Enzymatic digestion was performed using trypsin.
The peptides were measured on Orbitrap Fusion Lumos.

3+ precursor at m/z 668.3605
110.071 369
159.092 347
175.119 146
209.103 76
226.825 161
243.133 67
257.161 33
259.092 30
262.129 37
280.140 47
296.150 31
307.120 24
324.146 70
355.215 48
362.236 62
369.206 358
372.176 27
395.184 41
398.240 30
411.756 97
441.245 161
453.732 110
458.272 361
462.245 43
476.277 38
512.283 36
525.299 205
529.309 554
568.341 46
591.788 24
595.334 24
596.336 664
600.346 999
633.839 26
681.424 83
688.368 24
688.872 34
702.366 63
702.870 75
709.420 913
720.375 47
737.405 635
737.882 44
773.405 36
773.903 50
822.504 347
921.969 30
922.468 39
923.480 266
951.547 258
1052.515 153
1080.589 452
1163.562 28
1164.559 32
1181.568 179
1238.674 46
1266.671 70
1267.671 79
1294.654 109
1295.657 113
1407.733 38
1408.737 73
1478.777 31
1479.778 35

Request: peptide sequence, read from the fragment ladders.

The precursor at m/z 668.3605, charge 3+, has a neutral mass of 2002.060 Da.

The y ladder begins at 19.018 (water plus a proton) and is read from the C-terminus:
y1 175.119: +156.101 = R
y? 458.272: +283.153 = residues left unassigned
y? 529.309: +71.037 = A
y? 600.346: +71.037 = A
y? 737.405: +137.059 = H
y? 923.480: +186.075 = W
y? 1181.568: +258.088 = a gap consistent with E + E
y? 1294.654: +113.086 = L/I
y? 1407.733: +113.079 = L/I
y? 1478.777: +71.044 = A
Step from the last y ion to MH+: 524.29 = a gap consistent with G + Y, after taking off the terminal +304.21

b ladder from the N-terminus, baseline proton = 1.007:
b1 362.236: +361.229 = G with the terminal +304.21
b2 525.299: +163.063 = Y
b3 596.336: +71.037 = A
b4 709.420: +113.084 = L/I
b5 822.504: +113.084 = L/I
b6 951.547: +129.043 = E
b7 1080.589: +129.042 = E
b8 1266.671: +186.082 = W

Together the steps give (tmtpro)-GYALLEEWHAA<gap 283.153>R, with each open stretch written as its mass. L = Leu or Ile.

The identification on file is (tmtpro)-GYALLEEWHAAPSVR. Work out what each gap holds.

PSV accounts for the 283.153 gap (calc. 283.153).
Calculated mass 2002.060 Da; observed 2002.060 Da.

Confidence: firm, 99%
Fragment assignments: 175.12 (y1 +R) | 458.27 (y4 +PSV) | 529.31 (y5 +A) | 600.35 (y6 +A) | 737.41 (y7 +H) | 369.21 (y7^2) | 923.48 (y8 +W) | 462.25 (y8^2) | 1181.57 (y10 +EE) | 1294.65 (y11 +L) | 1407.73 (y12 +L) | 1478.78 (y13 +A) | 362.24 (b1 +(tmtpro)-G) | 525.30 (b2 +Y) | 596.34 (b3 +A) | 709.42 (b4 +L) | 822.50 (b5 +L) | 951.55 (b6 +E) | 1080.59 (b7 +E) | 1266.67 (b8 +W) | 702.37 (b9^2 +H) | 737.88 (b10^2 +A) | 773.41 (b11^2 +A) | 257.16 (y2-NH3) | 441.25 (y4-NH3) | 512.28 (y5-NH3) | 720.38 (y7-NH3) | 453.73 (y8-NH3^2) | 1163.56 (y10-H2O) | 568.34 (a3) | 681.42 (a4) | 1238.67 (a8) | 209.10 (internal HA) | 243.13 (internal LE) | 259.09 (internal EE) | 280.14 (internal HAA) | 296.15 (internal WH-CO) | 324.15 (internal WH) | 372.18 (internal LEE) | 395.18 (internal WHA) | 110.07 (imm(H)) | 159.09 (imm(W)) | 702.87 (b9^2 13C) | 773.90 (b11^2 13C) | 1164.56 (y10-H2O 13C) | 1267.67 (b8 13C) | 1295.66 (y11 13C) | 1479.78 (y13 13C)